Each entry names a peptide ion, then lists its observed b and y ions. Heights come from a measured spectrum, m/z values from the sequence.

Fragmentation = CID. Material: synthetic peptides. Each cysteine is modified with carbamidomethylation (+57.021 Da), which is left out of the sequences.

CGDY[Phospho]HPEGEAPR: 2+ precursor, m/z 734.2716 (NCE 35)
755.368 10000 [y7];
568.232 5000 [y9(2+)];
713.175 3301 [b5];
343.209 2300 [y3];
529.273 2300 [y5];
892.427 1300 [y8];
272.172 1000 [y2];
625.746 900 [y10(2+)];
1125.334 900 [b9];
576.116 800 [b4];
654.256 700 [y11(2+)];
939.270 700 [b7];
1196.371 700 [b10];
1135.457 600 [y9];
446.717 500 [y8(2+)];
658.315 500 [y6];
333.086 300 [b3];
472.251 300 [y4];
1293.424 300 [b11];
563.171 200 [b9(2+)];
810.228 200 [b6];
378.188 100 [y7(2+)];
647.216 100 [b11(2+)];
996.292 100 [b8];
1250.484 100 [y10]

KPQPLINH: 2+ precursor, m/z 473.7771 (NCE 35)
791.477 10000 [b7];
593.341 9546 [y5];
451.266 5908 [b4];
409.730 5454 [y7(2+)];
226.155 5000 [b2];
156.077 4546 [y1];
677.434 4546 [b6];
270.120 4092 [y2];
354.214 2727 [b3];
818.452 2727 [y7];
396.242 1818 [b7(2+)];
297.174 1364 [y5(2+)];
383.204 909 [y3];
564.350 909 [b5];
721.399 909 [y6]

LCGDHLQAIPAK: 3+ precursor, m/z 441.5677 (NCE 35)
525.291 10000 [y10(2+)];
605.306 4800 [y11(2+)];
315.203 1100 [y3];
274.122 900 [b2];
499.324 600 [y5];
583.229 600 [b5];
627.382 600 [y6];
370.737 500 [y7(2+)];
895.409 400 [b8];
348.660 300 [b6(2+)];
292.118 200 [b5(2+)];
412.690 200 [b7(2+)];
428.287 200 [y4];
553.277 200 [b10(2+)];
740.466 200 [y7];
147.113 100 [y1];
448.208 100 [b8(2+)];
496.780 100 [y9(2+)];
1008.493 100 [b9]

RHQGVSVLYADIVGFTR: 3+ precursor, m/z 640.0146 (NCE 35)
720.398 10000 [y13(2+)];
670.864 6099 [y12(2+)];
480.257 5498 [y4];
748.909 4600 [y14(2+)];
579.325 3301 [y5];
520.785 3201 [b9(2+)];
613.817 2700 [b11(2+)];
556.304 2500 [b10(2+)];
439.740 2300 [y8(2+)];
821.939 2100 [b15(2+)];
423.235 1899 [y3];
807.436 1801 [y7];
878.473 1500 [y8];
1041.536 1200 [y9];
872.462 1000 [b16(2+)];
382.712 800 [b7(2+)];
692.409 800 [y6];
276.167 600 [y2];
578.316 500 [b5];
764.416 500 [b7];
877.500 500 [b8];
289.662 200 [b5(2+)];
812.938 200 [y15(2+)];
881.468 200 [y16(2+)];
1154.620 200 [y10];
333.178 100 [b6(2+)];
346.708 100 [y6(2+)];
665.348 100 [b6]